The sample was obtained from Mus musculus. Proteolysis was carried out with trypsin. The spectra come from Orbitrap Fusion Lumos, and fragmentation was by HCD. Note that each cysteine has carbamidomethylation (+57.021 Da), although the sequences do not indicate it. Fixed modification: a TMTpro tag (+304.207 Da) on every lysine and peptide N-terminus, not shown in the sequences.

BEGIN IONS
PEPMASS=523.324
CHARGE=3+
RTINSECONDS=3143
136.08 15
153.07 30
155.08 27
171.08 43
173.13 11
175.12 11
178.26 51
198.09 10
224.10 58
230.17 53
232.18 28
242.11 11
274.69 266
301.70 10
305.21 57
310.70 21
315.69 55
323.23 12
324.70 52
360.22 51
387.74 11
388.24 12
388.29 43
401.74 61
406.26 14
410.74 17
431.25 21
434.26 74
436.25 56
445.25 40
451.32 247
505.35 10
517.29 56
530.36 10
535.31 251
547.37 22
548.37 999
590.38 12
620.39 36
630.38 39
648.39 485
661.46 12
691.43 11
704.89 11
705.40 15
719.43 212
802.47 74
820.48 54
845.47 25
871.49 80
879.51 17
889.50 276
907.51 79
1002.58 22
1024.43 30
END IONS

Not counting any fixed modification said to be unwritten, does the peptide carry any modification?
None.

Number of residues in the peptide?
A total of 9 residues.

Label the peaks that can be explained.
[(451.32, "y1"), (548.37, "y2"), (274.69, "y2++"), (661.46, "y3"), (434.26, "b1"), (535.31, "b2"), (648.39, "b3"), (719.43, "b4"), (820.48, "b5"), (907.51, "b6"), (530.36, "y2-H2O"), (517.29, "b2-H2O"), (630.38, "b3-H2O"), (802.47, "b5-H2O"), (889.50, "b6-H2O"), (1002.58, "b7-H2O"), (406.26, "a1"), (620.39, "a3"), (691.43, "a4"), (879.51, "a6"), (305.21, "intact tag")]

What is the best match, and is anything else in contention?
ETLATSIPK (0.99)